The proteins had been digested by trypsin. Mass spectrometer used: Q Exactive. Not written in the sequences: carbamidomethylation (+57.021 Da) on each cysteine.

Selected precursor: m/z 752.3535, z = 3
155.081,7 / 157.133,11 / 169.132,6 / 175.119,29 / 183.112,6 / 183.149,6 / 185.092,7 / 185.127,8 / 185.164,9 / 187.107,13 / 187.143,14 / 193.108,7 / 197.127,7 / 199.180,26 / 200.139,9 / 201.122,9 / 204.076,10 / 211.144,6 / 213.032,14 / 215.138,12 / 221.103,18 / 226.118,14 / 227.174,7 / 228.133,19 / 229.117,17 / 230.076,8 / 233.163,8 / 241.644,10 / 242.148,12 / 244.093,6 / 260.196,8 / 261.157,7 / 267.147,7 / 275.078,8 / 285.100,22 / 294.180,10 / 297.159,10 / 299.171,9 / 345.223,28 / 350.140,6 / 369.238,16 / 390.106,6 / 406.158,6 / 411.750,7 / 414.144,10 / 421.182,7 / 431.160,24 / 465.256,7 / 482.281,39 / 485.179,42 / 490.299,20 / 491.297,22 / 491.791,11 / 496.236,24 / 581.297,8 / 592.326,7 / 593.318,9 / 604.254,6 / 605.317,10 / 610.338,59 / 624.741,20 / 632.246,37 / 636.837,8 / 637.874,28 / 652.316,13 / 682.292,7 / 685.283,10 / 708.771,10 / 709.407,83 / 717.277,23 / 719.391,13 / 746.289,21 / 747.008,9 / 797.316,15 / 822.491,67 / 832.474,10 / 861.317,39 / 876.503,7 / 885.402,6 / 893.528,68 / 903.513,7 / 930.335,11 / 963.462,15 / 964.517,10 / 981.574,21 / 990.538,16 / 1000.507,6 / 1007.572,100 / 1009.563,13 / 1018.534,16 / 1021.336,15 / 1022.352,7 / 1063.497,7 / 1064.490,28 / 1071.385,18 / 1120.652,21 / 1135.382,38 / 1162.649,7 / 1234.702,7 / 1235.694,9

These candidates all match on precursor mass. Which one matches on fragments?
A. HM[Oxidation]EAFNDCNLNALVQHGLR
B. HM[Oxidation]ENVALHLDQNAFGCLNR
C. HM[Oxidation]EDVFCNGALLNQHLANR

The answer is A, HM[Oxidation]EAFNDCNLNALVQHGLR.

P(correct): 0.99
Ions assigned: 157.133 (internal AL-CO); 175.119 (y1); 185.127 (internal AL); 200.139 (internal NL-CO); 221.103 (b2-CH4SO); 228.133 (internal NL); 230.076 (internal ND); 241.644 (y4^2); 275.078 (internal CN); 285.100 (b2); 297.159 (y5-NH3^2); 299.171 (internal LNA); 345.223 (y3); 390.106 (internal NDC); 411.750 (y7^2); 414.144 (b3); 421.182 (b4-CH4SO); 431.160 (b7^2); 465.256 (y4-NH3); 482.281 (y4); 485.179 (b4); 593.318 (y5-NH3); 604.254 (a5); 610.338 (y5); 624.741 (b10^2); 632.246 (b5); 682.292 (b6-CH4SO); 708.771 (b12-NH3^2); 709.407 (y6); 717.277 (b12^2); 746.289 (b6); 797.316 (b7-CH4SO); 822.491 (y7); 861.317 (b7); 876.503 (y8-NH3); 893.528 (y8); 990.538 (y9-NH3); 1007.572 (y9); 1021.336 (b8); 1071.385 (b9-CH4SO); 1120.652 (y10); 1135.382 (b9); 1234.702 (y11)